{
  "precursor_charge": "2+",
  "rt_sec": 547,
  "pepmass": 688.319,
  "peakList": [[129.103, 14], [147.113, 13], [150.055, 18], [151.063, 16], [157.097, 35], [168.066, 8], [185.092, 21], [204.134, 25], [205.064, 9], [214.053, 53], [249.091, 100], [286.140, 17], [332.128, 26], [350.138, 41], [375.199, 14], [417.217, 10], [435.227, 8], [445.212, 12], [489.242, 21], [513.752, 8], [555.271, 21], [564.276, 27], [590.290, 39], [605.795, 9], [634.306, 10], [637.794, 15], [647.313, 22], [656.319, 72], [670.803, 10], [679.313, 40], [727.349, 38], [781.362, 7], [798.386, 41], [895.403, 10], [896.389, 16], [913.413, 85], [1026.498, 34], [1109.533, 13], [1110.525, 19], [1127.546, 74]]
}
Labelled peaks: y1 = 147.113, y2 = 204.134, y4 = 375.199, y5 = 489.242, y6 = 590.290, y7 = 727.349, y8 = 798.386, y9 = 913.413, y10 = 1026.498, y10^2 = 513.752, y11 = 1127.546, y11^2 = 564.276, y12^2 = 637.794, b2 = 249.091, b3 = 350.138, y1-H2O = 129.103, y8-NH3 = 781.362, y9-H2O = 895.403, y9-NH3 = 896.389, y11-H2O = 1109.533, y11-NH3 = 1110.525, y11-H2O^2 = 555.271, y12-CH4SO^2 = 605.795, b2-CH4SO = 185.092, b3-CH4SO = 286.140, b3-H2O = 332.128, b4-H2O = 445.212, precursor-CH4SO^2 = 656.319, precursor-H2O^2 = 679.313
Assignment: TM(ox)TIDAHTNGNGK
Assignment confidence: 99%
Formula: C54H90N18O22S | Calculated monoisotopic mass: 1374.6198 Da | Protein: Apolipoprotein B-100 (APOB, P04114) | Position in protein: 1904-1916 | Protein's organism: Homo sapiens | Neutral mass: 1374.623 Da | Residues whose order the peaks leave open: G10-N11

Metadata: The sample was prepared from Homo sapiens. Sample conditions: material: blood plasma. Frag. method: HCD.